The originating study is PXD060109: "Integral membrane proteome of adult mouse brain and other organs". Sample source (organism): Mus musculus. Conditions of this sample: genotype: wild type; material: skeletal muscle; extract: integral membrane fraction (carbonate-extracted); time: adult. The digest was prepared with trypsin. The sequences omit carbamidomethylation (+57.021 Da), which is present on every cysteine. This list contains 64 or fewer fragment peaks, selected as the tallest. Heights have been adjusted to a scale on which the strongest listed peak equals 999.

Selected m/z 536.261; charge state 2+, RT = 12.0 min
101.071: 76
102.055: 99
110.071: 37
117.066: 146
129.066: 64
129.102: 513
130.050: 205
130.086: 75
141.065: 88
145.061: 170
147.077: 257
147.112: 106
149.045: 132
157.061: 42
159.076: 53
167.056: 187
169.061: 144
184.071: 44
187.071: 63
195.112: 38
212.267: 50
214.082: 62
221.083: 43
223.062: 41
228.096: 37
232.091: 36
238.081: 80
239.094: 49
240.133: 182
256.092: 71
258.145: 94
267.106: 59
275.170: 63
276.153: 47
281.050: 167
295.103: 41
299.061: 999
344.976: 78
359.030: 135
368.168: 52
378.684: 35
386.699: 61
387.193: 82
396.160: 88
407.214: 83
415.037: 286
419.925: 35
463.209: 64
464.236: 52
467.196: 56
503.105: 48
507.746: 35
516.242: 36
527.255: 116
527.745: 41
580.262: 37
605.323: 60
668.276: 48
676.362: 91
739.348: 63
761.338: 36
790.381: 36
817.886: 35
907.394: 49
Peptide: GSGGHASNKEK
P(correct): 99%
Chemical formula: C42H70N16O17
Calculated mass: 1070.5105 Da
Share of listed intensity explained: 33%
Bonds covered: 8 of 10
Source protein: Ryanodine receptor 1 (Ryr1, E9PZQ0)
Species: Mus musculus
Order not fixed by the main ion series: S7-N8
Annotated peaks: 102.055 immonium E, 110.071 immonium H, 117.066 a2, 129.102 y1-H2O, 130.086 y1-NH3, 145.061 b2, 147.112 y1, 184.071 b3-H2O, 258.145 y2-H2O, 276.153 y2, 368.168 a5, 396.160 b5, 407.214 y7++, 463.209 b10++, 464.236 y9++, 467.196 b6, 507.746 y10++, 527.255 prec-H2O++, 527.745 prec-NH3++, 605.323 y5, 668.276 b8, 676.362 y6, 907.394 b10-H2O